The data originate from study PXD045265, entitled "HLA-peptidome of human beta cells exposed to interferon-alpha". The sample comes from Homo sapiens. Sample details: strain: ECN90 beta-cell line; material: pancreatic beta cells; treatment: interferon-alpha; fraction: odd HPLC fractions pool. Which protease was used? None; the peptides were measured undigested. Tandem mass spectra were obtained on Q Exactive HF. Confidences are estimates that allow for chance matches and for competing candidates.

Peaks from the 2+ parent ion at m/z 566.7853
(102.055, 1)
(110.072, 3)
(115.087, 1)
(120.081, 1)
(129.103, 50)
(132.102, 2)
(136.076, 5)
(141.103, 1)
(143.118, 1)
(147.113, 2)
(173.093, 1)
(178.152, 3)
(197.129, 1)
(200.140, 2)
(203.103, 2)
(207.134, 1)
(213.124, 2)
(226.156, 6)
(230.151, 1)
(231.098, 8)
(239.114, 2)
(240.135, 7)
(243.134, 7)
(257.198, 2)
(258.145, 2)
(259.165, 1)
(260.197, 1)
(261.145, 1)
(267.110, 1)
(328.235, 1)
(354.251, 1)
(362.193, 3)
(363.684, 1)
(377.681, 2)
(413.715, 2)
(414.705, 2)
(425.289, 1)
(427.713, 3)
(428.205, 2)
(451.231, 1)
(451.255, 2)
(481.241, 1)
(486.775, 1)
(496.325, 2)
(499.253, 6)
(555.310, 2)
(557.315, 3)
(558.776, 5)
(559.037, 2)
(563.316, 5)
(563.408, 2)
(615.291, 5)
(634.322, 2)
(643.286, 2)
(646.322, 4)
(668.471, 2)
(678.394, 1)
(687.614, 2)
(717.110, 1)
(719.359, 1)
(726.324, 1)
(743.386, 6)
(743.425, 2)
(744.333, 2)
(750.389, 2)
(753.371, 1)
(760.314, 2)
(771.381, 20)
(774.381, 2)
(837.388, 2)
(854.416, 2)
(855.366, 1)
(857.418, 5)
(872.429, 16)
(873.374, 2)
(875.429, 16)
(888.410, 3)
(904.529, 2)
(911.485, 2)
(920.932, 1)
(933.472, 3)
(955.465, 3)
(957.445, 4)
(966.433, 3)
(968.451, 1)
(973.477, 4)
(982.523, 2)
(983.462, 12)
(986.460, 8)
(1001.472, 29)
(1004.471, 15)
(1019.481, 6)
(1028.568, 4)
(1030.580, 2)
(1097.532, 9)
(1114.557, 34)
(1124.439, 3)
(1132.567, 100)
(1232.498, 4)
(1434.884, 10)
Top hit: KETQFHTEL, 99%
Matched intensity: 53%; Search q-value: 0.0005; Protein: Nesprin-1 (SYNE1, Q8NF91); Precursor neutral mass: 1131.556 Da; Stretches of unproven order: none
Explained peaks:
m/z 102.055: immonium E
m/z 110.072: immonium H
m/z 120.081: immonium F
m/z 132.102: y1
m/z 230.151: a2
m/z 240.135: b2-18
m/z 243.134: y2-18
m/z 258.145: b2
m/z 261.145: y2
m/z 362.193: y3
m/z 377.681: b6-17^2+
m/z 427.713: b7-18^2+
m/z 428.205: b7-17^2+
m/z 481.241: y4-18
m/z 499.253: y4
m/z 634.322: b5
m/z 646.322: y5
m/z 743.386: a6
m/z 753.371: b6-18
m/z 771.381: b6
m/z 774.381: y6
m/z 854.416: b7-18
m/z 857.418: y7-18
m/z 872.429: b7
m/z 875.429: y7
m/z 973.477: a8
m/z 983.462: b8-18
m/z 986.460: y8-18
m/z 1001.472: b8
m/z 1004.471: y8
m/z 1132.567: parent